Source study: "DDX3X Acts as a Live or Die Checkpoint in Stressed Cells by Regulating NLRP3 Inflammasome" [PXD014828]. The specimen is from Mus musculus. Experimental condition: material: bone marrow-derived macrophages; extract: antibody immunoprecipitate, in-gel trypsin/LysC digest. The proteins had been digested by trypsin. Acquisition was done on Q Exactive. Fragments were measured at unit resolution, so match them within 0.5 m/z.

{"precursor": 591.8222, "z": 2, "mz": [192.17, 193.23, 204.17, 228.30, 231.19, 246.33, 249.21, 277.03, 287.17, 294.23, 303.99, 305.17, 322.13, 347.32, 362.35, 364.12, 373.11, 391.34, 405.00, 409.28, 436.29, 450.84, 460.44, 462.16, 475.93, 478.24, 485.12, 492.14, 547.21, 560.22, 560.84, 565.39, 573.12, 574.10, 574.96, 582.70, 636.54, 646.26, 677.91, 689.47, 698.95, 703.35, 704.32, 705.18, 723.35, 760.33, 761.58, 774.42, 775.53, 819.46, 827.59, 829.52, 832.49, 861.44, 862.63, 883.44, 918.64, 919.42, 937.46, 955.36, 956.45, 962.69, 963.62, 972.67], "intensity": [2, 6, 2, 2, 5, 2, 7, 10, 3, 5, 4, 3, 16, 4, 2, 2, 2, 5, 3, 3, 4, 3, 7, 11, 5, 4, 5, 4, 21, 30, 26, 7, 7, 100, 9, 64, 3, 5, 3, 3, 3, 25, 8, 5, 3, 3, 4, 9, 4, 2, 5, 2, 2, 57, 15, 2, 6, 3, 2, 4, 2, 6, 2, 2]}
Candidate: (+57.02)-YTSAGVSITVK
Reliability: 80%
Neutral mass: 1181.630 Da
Ion assignments:
- 294.23: a(2)
- 303.99: b(2)-18
- 322.13: b(2)
- 347.32: y(3)
- 409.28: b(3)
- 460.44: y(4)
- 462.16: b(4)-18
- 547.21: y(5)
- 582.70: p-18^2+
- 646.26: y(6)
- 703.35: y(7)
- 704.32: y(7) iso1
- 723.35: b(7)
- 774.42: y(8)
- 775.53: y(8) iso1
- 861.44: y(9)
- 862.63: y(9) iso1
- 937.46: b(9)